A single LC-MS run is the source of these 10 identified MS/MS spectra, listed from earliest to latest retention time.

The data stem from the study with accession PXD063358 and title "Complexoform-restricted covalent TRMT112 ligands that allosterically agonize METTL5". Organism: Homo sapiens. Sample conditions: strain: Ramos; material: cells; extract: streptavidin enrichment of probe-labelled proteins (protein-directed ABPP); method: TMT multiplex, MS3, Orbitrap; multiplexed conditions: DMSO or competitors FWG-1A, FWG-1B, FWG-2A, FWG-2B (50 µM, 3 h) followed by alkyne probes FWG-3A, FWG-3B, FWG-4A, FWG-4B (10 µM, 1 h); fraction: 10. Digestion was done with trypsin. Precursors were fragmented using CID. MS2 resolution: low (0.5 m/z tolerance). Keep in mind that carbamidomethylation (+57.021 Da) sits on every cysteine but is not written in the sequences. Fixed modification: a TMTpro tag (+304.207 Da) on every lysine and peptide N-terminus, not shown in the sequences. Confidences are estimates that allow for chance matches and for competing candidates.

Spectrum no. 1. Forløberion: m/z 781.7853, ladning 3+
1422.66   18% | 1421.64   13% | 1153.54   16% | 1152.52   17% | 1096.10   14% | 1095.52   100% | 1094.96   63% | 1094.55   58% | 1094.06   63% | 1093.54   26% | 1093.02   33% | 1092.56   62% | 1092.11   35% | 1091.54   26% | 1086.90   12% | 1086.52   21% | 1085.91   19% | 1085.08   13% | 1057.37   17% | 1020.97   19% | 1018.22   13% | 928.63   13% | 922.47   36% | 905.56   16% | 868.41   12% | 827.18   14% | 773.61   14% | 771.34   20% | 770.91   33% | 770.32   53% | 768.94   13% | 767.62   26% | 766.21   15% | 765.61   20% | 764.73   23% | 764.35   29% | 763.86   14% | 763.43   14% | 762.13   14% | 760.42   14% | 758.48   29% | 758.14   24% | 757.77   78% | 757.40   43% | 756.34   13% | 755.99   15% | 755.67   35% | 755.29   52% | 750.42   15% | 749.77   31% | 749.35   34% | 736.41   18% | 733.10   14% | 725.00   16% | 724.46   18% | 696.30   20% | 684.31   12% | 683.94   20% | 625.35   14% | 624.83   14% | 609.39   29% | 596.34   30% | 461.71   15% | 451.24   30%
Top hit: GAGKPATGPTNSSSAK (prob. 90%)
What each peak is:
- y1, 451.24
- y3, 609.39
- y4, 696.30
- y8, 1095.52
- y9, 1152.52
- y12, 1421.64
- b4, 922.47
- b4^2+, 461.71
- b7^2+, 596.34
- b8^2+, 625.35
- b13^2+, 868.41
- b4-17, 905.56

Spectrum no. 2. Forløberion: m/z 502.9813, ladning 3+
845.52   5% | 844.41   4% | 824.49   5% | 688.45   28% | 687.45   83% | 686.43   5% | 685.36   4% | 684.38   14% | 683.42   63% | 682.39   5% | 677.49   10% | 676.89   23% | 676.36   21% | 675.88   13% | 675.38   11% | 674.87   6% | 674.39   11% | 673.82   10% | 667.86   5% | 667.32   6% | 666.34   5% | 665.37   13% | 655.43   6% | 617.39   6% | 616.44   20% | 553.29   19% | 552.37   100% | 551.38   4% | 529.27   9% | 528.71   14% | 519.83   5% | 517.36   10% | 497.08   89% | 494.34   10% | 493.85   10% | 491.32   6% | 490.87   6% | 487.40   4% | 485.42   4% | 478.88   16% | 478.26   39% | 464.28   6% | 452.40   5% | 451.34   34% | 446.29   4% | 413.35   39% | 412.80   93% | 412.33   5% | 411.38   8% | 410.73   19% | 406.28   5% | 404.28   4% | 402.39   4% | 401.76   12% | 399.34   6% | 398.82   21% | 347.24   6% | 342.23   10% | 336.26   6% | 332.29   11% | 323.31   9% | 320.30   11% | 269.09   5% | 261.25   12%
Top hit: LVVAHMTK (prob. 99%)
What each peak is:
- y1, 451.34
- y2, 552.37
- y3, 683.42
- y3^2+, 342.23
- y4^2+, 410.73
- y5^2+, 446.29
- b2, 517.36
- b3, 616.44
- b4, 687.45
- b5, 824.49
- b5^2+, 412.80
- b6^2+, 478.26
- b7^2+, 528.71
- y3-18, 665.37
- y4-18^2+, 401.76
- precursor-18^3+, 497.08
- y1 isotope, 452.40
- y2 isotope, 553.29
- b3 isotope, 617.39
- y3 isotope, 684.38
- b4 isotope, 688.45

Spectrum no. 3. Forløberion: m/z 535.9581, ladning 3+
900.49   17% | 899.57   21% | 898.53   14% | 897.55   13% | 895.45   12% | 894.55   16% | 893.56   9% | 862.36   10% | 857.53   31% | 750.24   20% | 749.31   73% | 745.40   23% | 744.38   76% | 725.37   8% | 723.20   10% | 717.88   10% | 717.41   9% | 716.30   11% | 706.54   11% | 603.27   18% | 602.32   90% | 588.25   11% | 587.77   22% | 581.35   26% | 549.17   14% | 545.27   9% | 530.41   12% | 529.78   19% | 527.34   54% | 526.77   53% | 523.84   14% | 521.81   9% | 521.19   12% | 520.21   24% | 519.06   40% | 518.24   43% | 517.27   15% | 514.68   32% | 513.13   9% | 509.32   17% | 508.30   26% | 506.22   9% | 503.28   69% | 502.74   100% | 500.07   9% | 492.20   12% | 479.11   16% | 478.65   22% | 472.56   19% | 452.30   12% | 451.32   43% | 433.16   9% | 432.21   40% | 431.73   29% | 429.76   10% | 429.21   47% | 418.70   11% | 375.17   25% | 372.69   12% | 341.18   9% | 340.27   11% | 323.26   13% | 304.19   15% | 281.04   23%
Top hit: YIYIM(ox)GIQER (prob. 99%)
What each peak is:
- y2, 304.19
- y3, 432.21
- y4, 545.27
- y5, 602.32
- y6, 749.31
- y6^2+, 375.17
- y7, 862.36
- y7^2+, 431.73
- b2, 581.35
- b3, 744.38
- b4, 857.53
- b5^2+, 502.74
- b7^2+, 587.77
- y3 isotope, 433.16
- y5 isotope, 603.27
- b3 isotope, 745.40
- y6 isotope, 750.24

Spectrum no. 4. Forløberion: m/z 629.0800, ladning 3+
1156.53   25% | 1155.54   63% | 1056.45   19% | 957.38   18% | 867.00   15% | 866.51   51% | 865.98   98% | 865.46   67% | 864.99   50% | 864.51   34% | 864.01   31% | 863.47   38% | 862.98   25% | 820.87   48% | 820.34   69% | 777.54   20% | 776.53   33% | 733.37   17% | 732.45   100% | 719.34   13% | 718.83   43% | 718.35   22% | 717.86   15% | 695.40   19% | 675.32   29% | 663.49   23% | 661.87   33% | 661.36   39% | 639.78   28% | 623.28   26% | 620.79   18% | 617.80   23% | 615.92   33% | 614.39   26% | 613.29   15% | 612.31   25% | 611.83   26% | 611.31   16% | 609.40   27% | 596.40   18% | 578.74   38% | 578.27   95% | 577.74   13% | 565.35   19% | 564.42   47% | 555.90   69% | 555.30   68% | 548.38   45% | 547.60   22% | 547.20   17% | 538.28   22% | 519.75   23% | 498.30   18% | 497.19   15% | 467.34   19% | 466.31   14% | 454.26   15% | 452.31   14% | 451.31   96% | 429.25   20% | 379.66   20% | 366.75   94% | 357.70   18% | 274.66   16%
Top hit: KGISDLVLK (prob. 99%)
What each peak is:
- y1, 451.31
- y2, 564.42
- y3, 663.49
- y4, 776.53
- b3^2+, 454.26
- b4^2+, 498.30
- b5^2+, 555.30
- b6^2+, 611.83
- b7^2+, 661.36
- b8^2+, 718.35
- precursor-18^3+, 623.28
- y1 isotope, 452.31
- y2 isotope, 565.35

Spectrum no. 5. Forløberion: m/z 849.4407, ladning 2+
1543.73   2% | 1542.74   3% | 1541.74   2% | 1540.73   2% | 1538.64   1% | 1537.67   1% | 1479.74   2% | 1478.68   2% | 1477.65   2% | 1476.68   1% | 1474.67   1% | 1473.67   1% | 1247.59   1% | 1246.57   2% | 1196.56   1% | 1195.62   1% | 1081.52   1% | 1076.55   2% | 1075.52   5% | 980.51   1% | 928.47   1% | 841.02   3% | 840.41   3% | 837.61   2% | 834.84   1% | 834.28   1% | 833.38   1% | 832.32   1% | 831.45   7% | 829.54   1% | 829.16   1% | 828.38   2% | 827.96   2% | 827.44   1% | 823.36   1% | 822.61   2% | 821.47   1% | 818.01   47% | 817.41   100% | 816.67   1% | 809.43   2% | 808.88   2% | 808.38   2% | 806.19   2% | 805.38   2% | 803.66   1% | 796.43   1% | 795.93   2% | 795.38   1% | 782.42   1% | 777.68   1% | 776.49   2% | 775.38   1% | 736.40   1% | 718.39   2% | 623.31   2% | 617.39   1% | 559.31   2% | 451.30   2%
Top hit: M(ox)GNPFLTQWQR (prob. 90%)
What each peak is:
- y5, 718.39
- y6, 831.45
- y8, 1075.52
- y10, 1246.57
- b3, 623.31
- precursor-18^2+, 840.41
- y6 isotope, 832.32
- y8 isotope, 1076.55
- y10 isotope, 1247.59

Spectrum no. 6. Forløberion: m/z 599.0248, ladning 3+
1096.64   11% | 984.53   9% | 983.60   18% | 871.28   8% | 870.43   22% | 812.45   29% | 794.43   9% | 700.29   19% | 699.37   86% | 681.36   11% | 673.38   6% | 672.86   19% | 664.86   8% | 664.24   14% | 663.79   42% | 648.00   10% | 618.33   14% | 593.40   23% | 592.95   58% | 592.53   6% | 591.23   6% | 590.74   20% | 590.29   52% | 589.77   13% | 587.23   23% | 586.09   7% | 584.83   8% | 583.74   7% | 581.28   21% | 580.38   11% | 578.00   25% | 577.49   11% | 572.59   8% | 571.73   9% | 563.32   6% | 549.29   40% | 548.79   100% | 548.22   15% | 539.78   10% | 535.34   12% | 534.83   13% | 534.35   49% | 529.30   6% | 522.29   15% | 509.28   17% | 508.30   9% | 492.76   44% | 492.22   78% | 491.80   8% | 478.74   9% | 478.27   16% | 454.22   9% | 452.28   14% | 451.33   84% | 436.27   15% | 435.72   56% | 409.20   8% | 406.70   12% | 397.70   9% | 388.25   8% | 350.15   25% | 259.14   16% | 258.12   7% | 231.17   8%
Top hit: HTIVDILTM(ox)K (prob. 90%)
What each peak is:
- y1, 451.33
- y3, 699.37
- y3^2+, 350.15
- y4, 812.45
- y4^2+, 406.70
- b5, 870.43
- b5^2+, 435.72
- b6, 983.60
- b6^2+, 492.22
- b7, 1096.64
- b7^2+, 548.79
- b9^2+, 672.86
- y2-17, 581.28
- y3-18, 681.36
- y4-18, 794.43
- b7-18^2+, 539.78
- b8-18^2+, 590.29
- b9-18^2+, 663.79
- precursor-18^3+, 592.95
- y1 isotope, 452.28
- y3 isotope, 700.29
- b5 isotope, 871.28
- b6 isotope, 984.53

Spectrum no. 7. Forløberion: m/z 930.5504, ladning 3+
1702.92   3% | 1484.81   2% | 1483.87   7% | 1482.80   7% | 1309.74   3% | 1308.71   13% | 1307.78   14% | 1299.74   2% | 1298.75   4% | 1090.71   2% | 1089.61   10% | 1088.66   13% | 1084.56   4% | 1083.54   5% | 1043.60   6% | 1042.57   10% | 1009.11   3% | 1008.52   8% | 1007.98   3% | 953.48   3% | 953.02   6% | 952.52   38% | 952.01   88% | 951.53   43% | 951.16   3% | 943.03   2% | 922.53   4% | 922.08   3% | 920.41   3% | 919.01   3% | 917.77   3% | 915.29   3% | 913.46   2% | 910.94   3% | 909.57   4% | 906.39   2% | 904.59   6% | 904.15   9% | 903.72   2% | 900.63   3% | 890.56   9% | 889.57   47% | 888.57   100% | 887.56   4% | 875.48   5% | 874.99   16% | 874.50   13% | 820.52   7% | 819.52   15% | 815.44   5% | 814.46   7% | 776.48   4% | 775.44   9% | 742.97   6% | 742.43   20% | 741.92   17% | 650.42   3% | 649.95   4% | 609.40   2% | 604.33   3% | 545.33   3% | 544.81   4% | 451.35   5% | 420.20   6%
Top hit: AGGTALLPGPPAPSPLPATPLSAK (prob. 90%)
What each peak is:
- y1, 451.35
- y3, 609.40
- y5, 819.52
- y8, 1088.66
- y8^2+, 544.81
- y10, 1298.75
- y10^2+, 649.95
- y12, 1482.80
- y12^2+, 742.43
- y15^2+, 874.99
- y17^2+, 952.01
- b6, 775.44
- b7, 888.57
- b9, 1042.57
- b12, 1307.78
- b6 isotope, 776.48
- y5 isotope, 820.52
- b7 isotope, 889.57
- b9 isotope, 1043.60
- y8 isotope, 1089.61
- y10 isotope, 1299.74
- b12 isotope, 1308.71
- y12 isotope, 1483.87

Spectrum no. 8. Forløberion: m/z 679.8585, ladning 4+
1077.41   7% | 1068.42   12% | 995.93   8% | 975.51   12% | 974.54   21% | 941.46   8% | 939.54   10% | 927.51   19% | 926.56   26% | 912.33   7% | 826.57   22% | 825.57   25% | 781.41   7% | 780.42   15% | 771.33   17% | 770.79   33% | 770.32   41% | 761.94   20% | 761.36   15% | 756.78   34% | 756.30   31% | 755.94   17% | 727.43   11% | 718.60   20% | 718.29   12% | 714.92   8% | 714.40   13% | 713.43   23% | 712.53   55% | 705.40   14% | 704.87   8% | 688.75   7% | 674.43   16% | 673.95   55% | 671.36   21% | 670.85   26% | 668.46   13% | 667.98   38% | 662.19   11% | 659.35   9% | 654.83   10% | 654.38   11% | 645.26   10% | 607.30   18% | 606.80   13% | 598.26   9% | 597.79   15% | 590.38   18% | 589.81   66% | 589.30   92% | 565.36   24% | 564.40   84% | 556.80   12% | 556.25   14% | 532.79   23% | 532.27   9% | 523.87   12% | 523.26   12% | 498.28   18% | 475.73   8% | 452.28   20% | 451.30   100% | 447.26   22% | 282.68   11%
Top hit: TFQVLGNLYSEGDCTYLK (prob. 99%)
What each peak is:
- y1, 451.30
- y2, 564.40
- y3, 727.43
- y9^2+, 688.75
- y10^2+, 770.32
- y13^2+, 912.33
- b4, 780.42
- b9^2+, 670.85
- b15^2+, 995.93
- b16^2+, 1077.41
- y1 isotope, 452.28
- y2 isotope, 565.36
- b4 isotope, 781.41

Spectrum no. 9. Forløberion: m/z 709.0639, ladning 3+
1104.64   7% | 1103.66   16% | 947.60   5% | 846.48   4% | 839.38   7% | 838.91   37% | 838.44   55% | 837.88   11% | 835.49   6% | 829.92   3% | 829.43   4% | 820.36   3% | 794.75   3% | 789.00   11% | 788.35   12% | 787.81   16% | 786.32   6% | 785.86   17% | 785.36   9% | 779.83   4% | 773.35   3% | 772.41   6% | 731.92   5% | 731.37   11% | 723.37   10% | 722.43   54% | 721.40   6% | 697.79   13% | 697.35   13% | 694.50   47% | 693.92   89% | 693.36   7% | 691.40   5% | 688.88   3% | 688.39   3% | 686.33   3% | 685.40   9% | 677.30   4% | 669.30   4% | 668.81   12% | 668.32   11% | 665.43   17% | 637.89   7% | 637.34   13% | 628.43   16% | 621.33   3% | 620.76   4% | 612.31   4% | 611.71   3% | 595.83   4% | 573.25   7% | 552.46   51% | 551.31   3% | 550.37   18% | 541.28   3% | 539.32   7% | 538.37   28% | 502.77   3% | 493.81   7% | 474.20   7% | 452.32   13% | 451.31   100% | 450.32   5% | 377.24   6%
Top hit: YVWLSGETLSFSK (prob. 99%)
What each peak is:
- y1, 451.31
- y2, 538.37
- y3, 685.40
- y4, 772.41
- y6^2+, 493.81
- b12^2+, 837.88
- b11-18^2+, 785.36
- y3-17 or b9-18^2+, 668.32
- y1 isotope, 452.32
- y3 isotope, 686.33
- y4 isotope, 773.35

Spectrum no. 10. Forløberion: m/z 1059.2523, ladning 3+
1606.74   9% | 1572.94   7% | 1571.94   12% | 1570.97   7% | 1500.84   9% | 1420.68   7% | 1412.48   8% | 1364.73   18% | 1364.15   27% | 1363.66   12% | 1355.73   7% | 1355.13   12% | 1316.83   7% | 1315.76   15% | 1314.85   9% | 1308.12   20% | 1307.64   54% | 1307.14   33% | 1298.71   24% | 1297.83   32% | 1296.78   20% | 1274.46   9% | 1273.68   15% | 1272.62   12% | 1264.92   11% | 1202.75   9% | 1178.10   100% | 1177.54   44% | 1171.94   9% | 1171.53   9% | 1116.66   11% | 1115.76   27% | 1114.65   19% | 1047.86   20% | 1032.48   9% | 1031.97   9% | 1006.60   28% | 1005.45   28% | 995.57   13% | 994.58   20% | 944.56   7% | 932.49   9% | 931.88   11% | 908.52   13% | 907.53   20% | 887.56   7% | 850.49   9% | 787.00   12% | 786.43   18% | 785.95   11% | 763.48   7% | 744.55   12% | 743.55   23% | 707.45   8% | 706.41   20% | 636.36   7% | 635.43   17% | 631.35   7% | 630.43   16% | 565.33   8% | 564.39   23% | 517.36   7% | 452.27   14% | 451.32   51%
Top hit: VLILGSGGLSIGQAGEFDYSGSQAIK (prob. 99%)
What each peak is:
- y1, 451.32
- y2, 564.39
- y3, 635.43
- y4, 763.48
- y5, 850.49
- y6, 907.53
- y7, 994.58
- y9, 1272.62
- y15^2+, 931.88
- y17^2+, 1031.97
- y23^2+, 1273.68
- b2, 517.36
- b3, 630.43
- b4, 743.55
- b6, 887.56
- b7, 944.56
- b9, 1114.65
- b11, 1314.85
- b14, 1570.97
- b14^2+, 786.43
- b24^2+, 1307.14
- b11-18, 1296.78
- b24-18^2+, 1297.83
- y1 isotope, 452.27
- y2 isotope, 565.33
- b3 isotope, 631.35
- y3 isotope, 636.36
- b4 isotope, 744.55
- y6 isotope, 908.52
- y7 isotope, 995.57